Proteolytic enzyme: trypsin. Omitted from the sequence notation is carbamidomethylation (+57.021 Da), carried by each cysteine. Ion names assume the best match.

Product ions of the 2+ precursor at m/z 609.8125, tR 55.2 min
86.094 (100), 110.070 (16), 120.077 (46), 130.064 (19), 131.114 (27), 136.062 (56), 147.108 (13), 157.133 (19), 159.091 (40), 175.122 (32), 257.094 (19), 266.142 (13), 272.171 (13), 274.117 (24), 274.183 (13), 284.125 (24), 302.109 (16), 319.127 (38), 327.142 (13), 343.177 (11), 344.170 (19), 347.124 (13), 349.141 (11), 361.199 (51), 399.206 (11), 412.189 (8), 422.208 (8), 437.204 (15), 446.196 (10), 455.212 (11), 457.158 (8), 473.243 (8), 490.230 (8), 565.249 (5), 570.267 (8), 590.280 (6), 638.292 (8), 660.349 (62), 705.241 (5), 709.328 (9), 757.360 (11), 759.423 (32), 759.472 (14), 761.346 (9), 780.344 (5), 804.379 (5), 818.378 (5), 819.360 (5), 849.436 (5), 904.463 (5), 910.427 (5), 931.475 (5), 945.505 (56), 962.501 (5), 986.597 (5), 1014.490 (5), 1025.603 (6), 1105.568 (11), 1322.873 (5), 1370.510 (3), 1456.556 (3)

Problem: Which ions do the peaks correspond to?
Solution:
175.12 y1 +R
361.20 y2 +W
490.23 y3 +E
660.35 y5 +GL
759.42 y6 +V
945.51 y7 +W
473.24 y7^2
1105.57 y8 +C
274.12 b2 +IC
344.17 y2-NH3
319.13 internal CW-CO
343.18 internal WVG
347.12 internal CW
86.09 immonium L/I
159.09 immonium W

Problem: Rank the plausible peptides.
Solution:
- ICWVGLEWR (prob. 99%)

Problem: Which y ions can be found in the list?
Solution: y1, y2, y3, y5, y6, y7 and y8.

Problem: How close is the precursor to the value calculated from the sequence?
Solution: The m/z should be 609.8081 in theory, so the error is +7.3 ppm.